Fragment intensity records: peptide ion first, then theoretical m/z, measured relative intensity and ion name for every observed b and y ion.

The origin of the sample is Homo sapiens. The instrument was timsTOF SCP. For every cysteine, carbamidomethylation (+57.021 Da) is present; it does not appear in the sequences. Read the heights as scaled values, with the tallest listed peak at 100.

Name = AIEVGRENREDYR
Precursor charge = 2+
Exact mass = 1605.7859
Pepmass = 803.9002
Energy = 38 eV
(338.182, 71) [y2] (453.209, 100) [y3] (626.362, 35) [b6] (738.353, 81) [y5] (755.405, 32) [b7] (852.396, 69) [y6] (1154.591, 43) [b10] (1269.618, 30) [b11]
$$$$

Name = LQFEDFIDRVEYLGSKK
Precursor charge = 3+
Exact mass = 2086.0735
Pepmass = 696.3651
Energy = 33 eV
(242.150, 60) [b2] (389.218, 87) [b3] (419.261, 57) [y4] (462.263, 89) [y8++] (518.261, 41) [b4] (532.345, 56) [y5] (540.314, 65) [y9++] (654.370, 84) [y11++]
(695.409, 8) [y6] (696.843, 6) [b11++] (727.904, 53) [y12++] (780.356, 8) [b6] (785.417, 72) [y13++] (849.938, 77) [y14++] (923.473, 100) [y15++] (923.520, 37) [y8]
(970.991, 82) [b16++] (987.502, 67) [y16++] (1194.648, 46) [y10]
$$$$

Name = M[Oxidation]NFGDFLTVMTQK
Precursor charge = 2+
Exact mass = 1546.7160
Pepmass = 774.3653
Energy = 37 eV
(262.086, 100) [b2] (409.154, 67) [b3] (507.260, 56) [y4] (707.376, 43) [y6] (820.460, 49) [y7] (967.528, 58) [y8] (1082.555, 53) [y9] (1139.577, 61) [y10]
$$$$

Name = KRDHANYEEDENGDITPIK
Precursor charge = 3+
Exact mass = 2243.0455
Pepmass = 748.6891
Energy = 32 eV
(357.250, 23) [y3] (400.230, 18) [b3] (443.220, 27) [b7++] (507.741, 100) [b8++] (537.289, 22) [b4] (571.381, 23) [y5] (608.326, 39) [b5] (629.776, 33) [b10++]
(686.408, 14) [y6] (743.430, 28) [y7] (751.319, 26) [b12++] (857.473, 33) [y8] (893.885, 36) [b15++] (922.919, 30) [y16++] (986.515, 30) [y9] (1101.542, 14) [y10]
(1230.585, 13) [y11]
$$$$

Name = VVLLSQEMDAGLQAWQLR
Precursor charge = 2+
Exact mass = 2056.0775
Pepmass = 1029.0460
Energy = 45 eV
(312.228, 38) [b3] (416.262, 100) [y3] (512.344, 50) [b5] (602.341, 39) [y4] (640.403, 50) [b6] (673.378, 19) [y5] (769.445, 53) [b7] (801.437, 60) [y6]
(900.486, 38) [b8] (971.542, 53) [y8] (1042.579, 47) [y9] (1086.550, 45) [b10] (1157.606, 39) [y10] (1288.647, 65) [y11]
$$$$

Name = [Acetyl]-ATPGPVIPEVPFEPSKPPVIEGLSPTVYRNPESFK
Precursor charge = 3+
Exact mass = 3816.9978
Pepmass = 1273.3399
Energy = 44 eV
(381.213, 64) [y3] (565.298, 45) [b6] (678.382, 100) [b7] (797.915, 18) [y14++] (877.453, 40) [y7] (1003.546, 59) [b10] (1040.516, 14) [y8] (1129.613, 6) [y20++]
(1627.361, 47) [y29++]
$$$$